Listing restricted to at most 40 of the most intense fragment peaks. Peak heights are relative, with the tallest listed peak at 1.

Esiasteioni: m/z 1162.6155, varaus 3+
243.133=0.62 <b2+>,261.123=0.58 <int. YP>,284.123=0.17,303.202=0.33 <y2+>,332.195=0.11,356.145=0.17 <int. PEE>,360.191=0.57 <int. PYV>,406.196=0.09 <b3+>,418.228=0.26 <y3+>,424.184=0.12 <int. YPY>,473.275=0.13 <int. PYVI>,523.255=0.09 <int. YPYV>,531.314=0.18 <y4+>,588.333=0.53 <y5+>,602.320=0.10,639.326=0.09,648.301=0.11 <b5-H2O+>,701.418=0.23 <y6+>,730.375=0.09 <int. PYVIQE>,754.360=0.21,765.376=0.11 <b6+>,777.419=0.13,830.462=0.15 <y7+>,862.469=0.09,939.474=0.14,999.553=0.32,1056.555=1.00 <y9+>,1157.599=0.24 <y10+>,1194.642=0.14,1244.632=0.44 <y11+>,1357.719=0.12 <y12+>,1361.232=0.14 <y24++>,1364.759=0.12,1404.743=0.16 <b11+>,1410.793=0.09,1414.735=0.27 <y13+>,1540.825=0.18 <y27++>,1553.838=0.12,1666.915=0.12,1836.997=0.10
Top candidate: EIYPYVIQELRPTLNELGISTPEELGLDK(+57.02)V (75%) / other (25%)

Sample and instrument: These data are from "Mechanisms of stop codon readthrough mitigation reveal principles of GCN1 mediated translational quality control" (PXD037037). The study's record names Caenorhabditis elegans and Homo sapiens. Digested with trypsin. For these measurements the instrument was Q Exactive HF and fragmentation was done by HCD.